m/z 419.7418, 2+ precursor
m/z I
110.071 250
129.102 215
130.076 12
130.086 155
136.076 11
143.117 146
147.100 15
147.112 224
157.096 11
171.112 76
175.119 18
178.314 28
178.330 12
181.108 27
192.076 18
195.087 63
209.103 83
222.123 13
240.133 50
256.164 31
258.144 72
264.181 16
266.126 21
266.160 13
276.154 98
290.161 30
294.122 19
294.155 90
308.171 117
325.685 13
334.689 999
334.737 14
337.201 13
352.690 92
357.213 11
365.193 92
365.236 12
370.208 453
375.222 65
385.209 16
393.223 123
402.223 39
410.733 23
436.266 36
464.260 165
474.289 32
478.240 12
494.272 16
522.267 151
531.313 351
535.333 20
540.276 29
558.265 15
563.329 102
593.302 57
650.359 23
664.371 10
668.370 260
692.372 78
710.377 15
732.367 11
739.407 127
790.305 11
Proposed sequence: VAHGVVEK, probability 99%
Molecular formula: C37H63N11O11
Cleavages seen: 7 of 7
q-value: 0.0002
Measured neutral mass: 837.469 Da
Peptide ends: one end was not made by the enzyme
Peak assignments: 147.112 = y(1), 276.154 = y(2), 375.222 = y(3), 474.289 = y(4), 531.313 = y(5), 266.160 = y(5)^2, 668.370 = y(6), 334.689 = y(6)^2, 739.407 = y(7), 370.208 = y(7)^2, 171.112 = b(2), 308.171 = b(3), 365.193 = b(4), 464.260 = b(5), 563.329 = b(6), 692.372 = b(7), 129.102 = y(1)-18, 130.086 = y(1)-17, 258.144 = y(2)-18, 357.213 = y(3)-18, 650.359 = y(6)-18, 325.685 = y(6)-18^2, 290.161 = b(3)-18, 143.117 = a(2), 436.266 = a(5), 535.333 = a(6), 664.371 = a(7), 410.733 = precursor-18^2, 157.096 = internal-GV, 181.108 = internal-AH-28, 195.087 = internal-HG, 209.103 = internal-AH, 256.164 = internal-GVV, 266.126 = internal-AHG, 294.155 = internal-HGV, 385.209 = internal-GVVE, 393.223 = internal-HGVV, 110.071 = imm H

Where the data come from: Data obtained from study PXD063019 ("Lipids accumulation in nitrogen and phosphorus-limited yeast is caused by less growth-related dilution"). Species in the dataset: Yarrowia lipolytica and Rhodotorula toruloides. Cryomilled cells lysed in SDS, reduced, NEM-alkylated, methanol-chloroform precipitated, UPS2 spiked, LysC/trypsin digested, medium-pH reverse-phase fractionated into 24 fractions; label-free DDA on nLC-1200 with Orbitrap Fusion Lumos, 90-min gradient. Conditions of this sample: strain: IFO0880; material: cells; method: label-free data-dependent acquisition, Orbitrap Fusion Lumos. enzyme=trypsin. Fragmented by HCD.